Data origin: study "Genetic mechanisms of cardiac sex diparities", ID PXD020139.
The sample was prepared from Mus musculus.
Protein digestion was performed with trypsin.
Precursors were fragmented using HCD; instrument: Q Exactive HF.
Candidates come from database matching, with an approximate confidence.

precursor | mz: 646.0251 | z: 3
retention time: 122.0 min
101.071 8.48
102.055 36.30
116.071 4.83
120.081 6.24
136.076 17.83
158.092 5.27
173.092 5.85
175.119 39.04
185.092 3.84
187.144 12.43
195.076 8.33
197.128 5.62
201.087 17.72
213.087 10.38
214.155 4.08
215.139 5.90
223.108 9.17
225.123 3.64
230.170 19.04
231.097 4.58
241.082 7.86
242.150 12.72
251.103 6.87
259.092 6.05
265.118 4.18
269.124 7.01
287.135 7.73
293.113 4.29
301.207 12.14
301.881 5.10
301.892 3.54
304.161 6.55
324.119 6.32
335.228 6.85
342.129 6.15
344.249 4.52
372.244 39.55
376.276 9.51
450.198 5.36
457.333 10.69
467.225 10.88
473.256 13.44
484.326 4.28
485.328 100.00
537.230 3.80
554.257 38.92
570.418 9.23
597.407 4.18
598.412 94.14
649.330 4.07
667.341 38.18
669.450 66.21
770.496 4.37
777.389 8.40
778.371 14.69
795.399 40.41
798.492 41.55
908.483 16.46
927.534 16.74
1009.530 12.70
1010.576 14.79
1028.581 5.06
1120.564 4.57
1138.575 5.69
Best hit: (+229.16)-AALIAEETLQLSYER (99%)
Chemical formula: C83[13C]4H143N20[15N]O28
Calculated monoisotopic mass: 1935.0516 Da
Error: +1.0 ppm
Share of listed intensity explained: 90%
Bonds covered: 14 of 14
Source protein: Titin (Ttn, A2ASS6)
Species: Mus musculus
Precursor neutral mass: 1935.053 Da
Stretches of unproven order: none
Ions assigned: 175.119 y1+ | 304.161 y2+ | 467.225 y3+ | 554.257 y4+ | 667.341 y5+ | 795.399 y6+ | 908.483 y7+ | 1009.530 y8+ | 1138.575 y9+ | 301.207 b1+ | 372.244 b2+ | 485.328 b3+ | 598.412 b4+ | 669.450 b5+ | 798.492 b6+ | 927.534 b7+ | 1028.581 b8+ | 158.092 y1-NH3+ | 287.135 y2-NH3+ | 450.198 y3-NH3+ | 537.230 y4-NH3+ | 649.330 y5-H2O+ | 777.389 y6-H2O+ | 778.371 y6-NH3+ | 1120.564 y9-H2O+ | 1010.576 b8-H2O+ | 344.249 a2+ | 457.333 a3+ | 570.418 a4+ | 770.496 a6+ | 173.092 internal AE-CO | 187.144 internal TL-CO | 197.128 internal TL-H2O | 201.087 internal AE | 213.087 internal ET-H2O | 214.155 internal LQ-CO | 215.139 internal TL | 223.108 internal SY-CO | 231.097 internal ET | 241.082 internal EE-H2O | 242.150 internal LQ | 251.103 internal SY | 259.092 internal EE | 265.118 internal YE-CO | 293.113 internal YE | 101.071 imm(Q) | 102.055 imm(E) | 136.076 imm(Y) | 230.170 tag ion